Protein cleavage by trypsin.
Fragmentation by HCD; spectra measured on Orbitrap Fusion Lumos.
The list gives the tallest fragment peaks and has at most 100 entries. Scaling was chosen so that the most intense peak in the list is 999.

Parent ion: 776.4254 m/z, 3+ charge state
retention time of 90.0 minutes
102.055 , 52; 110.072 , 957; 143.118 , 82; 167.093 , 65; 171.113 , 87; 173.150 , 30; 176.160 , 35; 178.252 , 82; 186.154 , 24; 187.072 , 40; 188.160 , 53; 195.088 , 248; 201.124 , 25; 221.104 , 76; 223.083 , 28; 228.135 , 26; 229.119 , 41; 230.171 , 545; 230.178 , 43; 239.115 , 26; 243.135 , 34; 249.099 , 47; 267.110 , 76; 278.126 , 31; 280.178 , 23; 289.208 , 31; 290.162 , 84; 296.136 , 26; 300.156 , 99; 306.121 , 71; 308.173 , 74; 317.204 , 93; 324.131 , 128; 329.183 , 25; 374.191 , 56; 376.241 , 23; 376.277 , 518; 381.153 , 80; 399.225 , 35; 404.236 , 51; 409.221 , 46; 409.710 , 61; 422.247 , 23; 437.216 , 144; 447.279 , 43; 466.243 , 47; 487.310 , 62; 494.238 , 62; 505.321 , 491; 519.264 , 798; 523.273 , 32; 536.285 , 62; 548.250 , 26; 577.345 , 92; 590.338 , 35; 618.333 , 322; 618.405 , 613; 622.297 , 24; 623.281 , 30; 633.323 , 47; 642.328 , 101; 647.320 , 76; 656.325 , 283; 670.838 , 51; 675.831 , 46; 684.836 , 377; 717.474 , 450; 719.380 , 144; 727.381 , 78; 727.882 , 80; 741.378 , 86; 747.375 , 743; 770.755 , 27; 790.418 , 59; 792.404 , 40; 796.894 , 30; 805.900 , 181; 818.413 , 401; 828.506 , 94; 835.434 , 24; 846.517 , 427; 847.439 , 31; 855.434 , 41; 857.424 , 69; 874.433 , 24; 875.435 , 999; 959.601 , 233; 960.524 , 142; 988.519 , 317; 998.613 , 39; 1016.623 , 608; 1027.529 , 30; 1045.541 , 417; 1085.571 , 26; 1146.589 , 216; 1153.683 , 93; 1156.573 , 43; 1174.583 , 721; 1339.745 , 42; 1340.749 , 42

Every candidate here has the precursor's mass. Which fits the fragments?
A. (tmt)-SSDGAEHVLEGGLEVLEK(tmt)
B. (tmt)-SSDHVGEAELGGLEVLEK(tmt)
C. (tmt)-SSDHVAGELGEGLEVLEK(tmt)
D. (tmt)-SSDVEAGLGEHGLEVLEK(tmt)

D ((tmt)-SSDVEAGLGEHGLEVLEK(tmt)).

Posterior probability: 99%
Peaks accounted for:
  102.06 imm. E
  110.07 imm. H
  143.12 int(GL-CO)
  167.09 int(HG-CO)
  171.11 int(GL)
  187.07 int(GE)
  195.09 int(HG)
  201.12 int(VE-CO)
  228.14 int(GLG)
  229.12 int(VE)
  230.17 cleaved tag
  239.12 int(EH-CO)
  243.14 int(LE)
  249.10 int(EH-H2O)
  267.11 int(EH)
  289.21 a1
  300.16 int(VEA)
  306.12 int(GEH-H2O)
  308.17 int(HGL)
  317.20 b1
  324.13 int(GEH)
  376.24 a2
  376.28 y1
  381.15 int(GEHG)
  399.23 int(GLEV)
  404.24 b2
  437.22 int(LGEH)
  487.31 y2-H2O
  505.32 y2
  519.26 b3
  577.35 y8++
  590.34 a4
  618.33 b4
  618.41 y3
  647.32 b11-H2O++
  656.33 b11++
  675.83 b12-H2O++
  684.84 b12++
  717.47 y4
  719.38 a5
  741.38 b13++
  747.38 b5
  770.76 prec-NH3+++
  790.42 a6
  796.89 b14-H2O++
  805.90 b14++
  818.41 b6
  828.51 y5-H2O
  846.52 y5
  847.44 a7
  855.43 b15++
  857.42 b7-H2O
  875.44 b7
  959.60 y6
  960.52 a8
  988.52 b8
  998.61 y7-H2O
  1016.62 y7
  1027.53 b9-H2O
  1045.54 b9
  1146.59 a10
  1153.68 y8
  1156.57 b10-H2O
  1174.58 b10
  1339.75 y10
  1340.75 y10 isotope